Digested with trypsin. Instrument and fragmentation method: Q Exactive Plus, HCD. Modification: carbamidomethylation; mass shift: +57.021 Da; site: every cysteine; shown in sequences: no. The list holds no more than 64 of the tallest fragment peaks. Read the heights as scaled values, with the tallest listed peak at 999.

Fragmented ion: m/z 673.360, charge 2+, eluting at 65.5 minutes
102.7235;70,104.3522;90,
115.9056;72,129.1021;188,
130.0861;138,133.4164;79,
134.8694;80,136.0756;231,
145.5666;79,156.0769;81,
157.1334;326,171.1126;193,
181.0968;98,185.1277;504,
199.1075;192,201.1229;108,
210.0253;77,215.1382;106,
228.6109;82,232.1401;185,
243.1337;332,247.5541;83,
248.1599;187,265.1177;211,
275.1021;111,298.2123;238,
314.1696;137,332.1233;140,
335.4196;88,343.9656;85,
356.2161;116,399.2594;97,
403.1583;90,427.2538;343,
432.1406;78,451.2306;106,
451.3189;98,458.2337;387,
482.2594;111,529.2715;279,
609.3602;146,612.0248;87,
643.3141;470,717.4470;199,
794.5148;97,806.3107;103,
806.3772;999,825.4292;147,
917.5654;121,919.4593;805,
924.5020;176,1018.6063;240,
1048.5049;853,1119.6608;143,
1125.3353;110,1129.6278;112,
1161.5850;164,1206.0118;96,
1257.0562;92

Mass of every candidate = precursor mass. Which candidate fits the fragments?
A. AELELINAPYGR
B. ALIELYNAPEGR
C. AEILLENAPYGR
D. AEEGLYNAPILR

B
The number of matched b and y ions is 2 for A, 11 for B, 5 for C and 0 for D.

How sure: 0.99
Ion assignments: 232.1401 [y2 +GR]; 458.2337 [y4 +PE]; 529.2715 [y5 +A]; 643.3141 [y6 +N]; 806.3772 [y7 +Y]; 919.4593 [y8 +L]; 1048.5049 [y9 +E]; 1161.5850 [y10 +I]; 185.1277 [b2 +AL]; 298.2123 [b3 +I]; 427.2538 [b4 +E]; 451.2306 [y8-H2O^2+]; 157.1334 [a2]; 399.2594 [a4]; 215.1382 [internal-IE-CO]; 243.1337 [internal-IE]; 356.2161 [internal-LIE]; 136.0756 [Y immonium]